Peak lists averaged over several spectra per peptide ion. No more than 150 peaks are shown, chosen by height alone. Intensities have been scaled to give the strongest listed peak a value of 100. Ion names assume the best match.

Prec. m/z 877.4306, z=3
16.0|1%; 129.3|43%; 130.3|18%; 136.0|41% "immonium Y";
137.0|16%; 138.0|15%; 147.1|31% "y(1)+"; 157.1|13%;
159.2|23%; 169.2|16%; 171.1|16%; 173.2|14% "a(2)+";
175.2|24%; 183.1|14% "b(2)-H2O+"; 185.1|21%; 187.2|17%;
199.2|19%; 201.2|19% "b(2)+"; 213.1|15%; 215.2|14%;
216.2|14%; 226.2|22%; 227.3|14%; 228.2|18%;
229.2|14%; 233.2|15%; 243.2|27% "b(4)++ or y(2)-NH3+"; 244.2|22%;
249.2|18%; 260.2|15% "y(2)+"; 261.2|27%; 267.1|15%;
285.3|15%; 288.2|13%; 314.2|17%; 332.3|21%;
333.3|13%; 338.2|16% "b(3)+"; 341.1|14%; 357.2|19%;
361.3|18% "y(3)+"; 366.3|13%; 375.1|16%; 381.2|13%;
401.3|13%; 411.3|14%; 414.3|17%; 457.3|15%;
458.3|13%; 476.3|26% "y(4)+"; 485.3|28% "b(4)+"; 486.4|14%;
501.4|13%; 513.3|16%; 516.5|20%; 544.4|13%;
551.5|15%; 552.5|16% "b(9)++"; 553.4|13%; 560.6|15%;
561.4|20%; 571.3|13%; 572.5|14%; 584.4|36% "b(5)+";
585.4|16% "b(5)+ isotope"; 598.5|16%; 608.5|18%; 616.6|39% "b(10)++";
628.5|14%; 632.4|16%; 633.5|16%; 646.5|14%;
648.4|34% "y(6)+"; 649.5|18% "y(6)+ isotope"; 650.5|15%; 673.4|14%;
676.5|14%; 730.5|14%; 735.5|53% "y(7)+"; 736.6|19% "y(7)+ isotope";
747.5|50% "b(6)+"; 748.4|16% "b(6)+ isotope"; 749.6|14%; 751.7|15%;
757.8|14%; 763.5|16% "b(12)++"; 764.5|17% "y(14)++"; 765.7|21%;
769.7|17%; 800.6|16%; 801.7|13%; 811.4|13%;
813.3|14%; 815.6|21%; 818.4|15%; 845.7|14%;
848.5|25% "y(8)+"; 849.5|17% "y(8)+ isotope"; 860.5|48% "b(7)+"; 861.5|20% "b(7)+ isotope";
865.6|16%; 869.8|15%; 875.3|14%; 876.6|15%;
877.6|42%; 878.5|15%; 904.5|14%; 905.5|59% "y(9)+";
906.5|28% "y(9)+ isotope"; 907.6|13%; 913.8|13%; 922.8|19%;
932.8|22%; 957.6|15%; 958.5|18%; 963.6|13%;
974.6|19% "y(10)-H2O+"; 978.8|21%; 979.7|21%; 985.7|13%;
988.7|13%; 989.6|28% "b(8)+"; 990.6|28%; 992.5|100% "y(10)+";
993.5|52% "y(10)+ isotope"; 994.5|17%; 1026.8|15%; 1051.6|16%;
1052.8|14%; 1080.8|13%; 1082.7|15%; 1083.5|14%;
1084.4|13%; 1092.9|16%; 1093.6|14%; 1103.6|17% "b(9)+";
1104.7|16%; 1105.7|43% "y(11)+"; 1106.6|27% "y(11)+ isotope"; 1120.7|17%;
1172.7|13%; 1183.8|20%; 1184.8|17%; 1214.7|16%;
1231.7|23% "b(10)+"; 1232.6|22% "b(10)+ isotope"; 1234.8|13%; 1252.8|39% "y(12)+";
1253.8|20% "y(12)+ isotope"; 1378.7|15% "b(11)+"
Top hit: AEHFVYIENQFFISGLSGDDTIK
Estimated probability: 99%
Alternatives: none in contention
PTMs: none | Explained intensity: 40% | Bonds covered: 20 of 22 | Order not shown by the fragments: A1-E2, G18-D19

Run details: The biological material was derived from Zea mays. Method used for fragmentation: HCD. Fragment m/z values are accurate only to about 0.5.